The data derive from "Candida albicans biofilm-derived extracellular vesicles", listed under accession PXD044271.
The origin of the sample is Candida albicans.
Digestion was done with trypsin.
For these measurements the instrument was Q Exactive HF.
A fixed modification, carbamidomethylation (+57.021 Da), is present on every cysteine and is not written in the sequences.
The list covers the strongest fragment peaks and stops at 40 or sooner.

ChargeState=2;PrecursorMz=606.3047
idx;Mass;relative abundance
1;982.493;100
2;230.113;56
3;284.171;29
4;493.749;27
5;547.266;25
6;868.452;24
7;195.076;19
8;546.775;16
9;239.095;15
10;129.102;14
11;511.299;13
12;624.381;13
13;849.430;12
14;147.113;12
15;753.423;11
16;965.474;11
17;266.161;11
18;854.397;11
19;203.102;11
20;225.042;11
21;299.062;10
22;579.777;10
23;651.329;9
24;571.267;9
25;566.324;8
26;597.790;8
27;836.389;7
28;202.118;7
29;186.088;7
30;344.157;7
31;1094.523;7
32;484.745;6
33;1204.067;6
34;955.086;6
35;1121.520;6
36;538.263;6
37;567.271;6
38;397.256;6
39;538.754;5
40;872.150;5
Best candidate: TQNDELNIHK (99%)
Precursor mass error: +0.5 ppm
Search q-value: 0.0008
Taxon: Candida albicans
Order not shown by the fragments: T1-Q2
Fragment assignments:
- y1-H2O, 129.102
- y1, 147.113
- a2, 202.118
- b2, 230.113
- y2-H2O, 266.161
- y2, 284.171
- b3, 344.157
- y3, 397.256
- y4, 511.299
- y9-H2O 2+, 546.775
- y9-NH3 2+, 547.266
- p-NH3 2+, 597.790
- y5, 624.381
- y6, 753.423
- y7, 868.452
- y8-NH3, 965.474
- y8, 982.493